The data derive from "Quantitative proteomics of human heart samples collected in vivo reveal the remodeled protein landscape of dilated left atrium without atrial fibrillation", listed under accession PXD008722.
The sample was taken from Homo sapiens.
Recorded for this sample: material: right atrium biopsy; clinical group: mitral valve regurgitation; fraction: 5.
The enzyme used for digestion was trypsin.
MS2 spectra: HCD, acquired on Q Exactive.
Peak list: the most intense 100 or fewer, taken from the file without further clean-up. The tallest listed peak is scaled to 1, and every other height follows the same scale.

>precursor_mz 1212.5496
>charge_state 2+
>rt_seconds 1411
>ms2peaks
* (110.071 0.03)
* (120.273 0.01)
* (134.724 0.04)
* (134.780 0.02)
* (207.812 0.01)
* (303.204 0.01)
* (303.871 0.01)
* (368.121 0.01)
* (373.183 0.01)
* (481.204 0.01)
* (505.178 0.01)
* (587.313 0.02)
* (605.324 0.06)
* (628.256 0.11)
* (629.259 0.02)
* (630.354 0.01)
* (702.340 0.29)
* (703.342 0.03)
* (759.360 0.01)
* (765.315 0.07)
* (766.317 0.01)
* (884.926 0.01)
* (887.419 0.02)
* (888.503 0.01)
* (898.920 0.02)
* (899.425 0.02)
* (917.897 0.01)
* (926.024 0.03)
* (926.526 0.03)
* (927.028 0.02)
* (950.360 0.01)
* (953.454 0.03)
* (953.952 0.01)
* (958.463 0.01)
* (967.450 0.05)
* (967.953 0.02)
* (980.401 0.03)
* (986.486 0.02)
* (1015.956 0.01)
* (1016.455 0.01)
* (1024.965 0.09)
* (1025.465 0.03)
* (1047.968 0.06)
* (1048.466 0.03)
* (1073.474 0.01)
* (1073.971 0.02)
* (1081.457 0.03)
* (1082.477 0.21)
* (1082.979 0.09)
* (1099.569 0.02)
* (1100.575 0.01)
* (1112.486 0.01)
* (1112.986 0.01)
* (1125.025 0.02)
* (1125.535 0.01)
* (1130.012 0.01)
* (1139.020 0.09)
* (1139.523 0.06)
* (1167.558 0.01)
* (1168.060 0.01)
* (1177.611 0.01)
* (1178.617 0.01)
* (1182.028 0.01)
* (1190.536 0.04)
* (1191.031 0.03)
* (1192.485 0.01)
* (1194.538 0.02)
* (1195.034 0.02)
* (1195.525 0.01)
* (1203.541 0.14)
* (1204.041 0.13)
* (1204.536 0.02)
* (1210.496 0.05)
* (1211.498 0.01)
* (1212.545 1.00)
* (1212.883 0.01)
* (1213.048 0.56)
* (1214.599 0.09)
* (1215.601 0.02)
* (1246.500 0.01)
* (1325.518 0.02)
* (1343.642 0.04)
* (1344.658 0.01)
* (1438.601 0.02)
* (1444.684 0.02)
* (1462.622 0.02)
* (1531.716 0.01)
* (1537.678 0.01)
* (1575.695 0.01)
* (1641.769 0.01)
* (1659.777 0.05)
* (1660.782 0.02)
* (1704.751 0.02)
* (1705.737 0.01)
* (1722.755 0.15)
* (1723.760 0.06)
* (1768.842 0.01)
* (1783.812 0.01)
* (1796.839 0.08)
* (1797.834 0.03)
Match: TVETRDGQVIN[+0.9840]ETSQHHDDLE - 99%
PTMs: deamidation on N11 | Elemental formula: C98H154N30O42 | Error: +0.4 ppm | Explained intensity: 87% | Bond coverage: 18 of 20 | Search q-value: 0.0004 | Order not shown by the fragments: T1-V2, T4-R5
Marked peaks: y5 = 628.256 | y6 = 765.315 | y8 = 980.401 | y9 = 1081.457 | y10 = 1210.496 | y11 = 1325.518 | y12 = 1438.601 | y13 = 1537.678 | y15 = 1722.755 | y18(2+) = 1047.968 | y19(2+) = 1112.486 | b5 = 587.313 | b6 = 702.340 | b7 = 759.360 | b8 = 887.419 | b9 = 986.486 | b10 = 1099.569 | b11 = 1214.599 | b12 = 1343.642 | b13 = 1444.684 | b14 = 1531.716 | b15 = 1659.777 | b16 = 1796.839 | b16(2+) = 898.920 | b17(2+) = 967.450 | b18(2+) = 1024.965 | b19(2+) = 1082.477 | b20(2+) = 1139.020 | y10-H2O = 1192.485 | y15-H2O = 1704.751 | b15-H2O = 1641.769 | b18-H2O(2+) = 1015.956 | b19-H2O(2+) = 1073.474 | b20-H2O(2+) = 1130.012 | a16 = 1768.842 | parent-H2O(2+) = 1203.541 | parent(2+) = 1212.545 | int. HDD = 368.121 | int. TRD = 373.183 | int. HDDL = 481.204 | int. HHDD = 505.178 | imm H = 110.071 | y5 iso1 = 629.259 | b6 iso1 = 703.342 | y6 iso1 = 766.317 | b16(2+) iso1 = 899.425 | b17(2+) iso1 = 967.953 | b18-H2O(2+) iso1 = 1016.455 | b18(2+) iso1 = 1025.465 | y18(2+) iso1 = 1048.466 | b19-H2O(2+) iso1 = 1073.971 | b19(2+) iso1 = 1082.979 | b10 iso1 = 1100.575 | y19(2+) iso1 = 1112.986 | b20(2+) iso1 = 1139.523 | parent-H2O(2+) iso1 = 1204.041 | parent-H2O(2+) iso2 = 1204.536 | y10 iso1 = 1211.498 | parent(2+) iso1 = 1213.048 | b11 iso1 = 1215.601 | b15 iso1 = 1660.782 | y15 iso1 = 1723.760 | b16 iso1 = 1797.834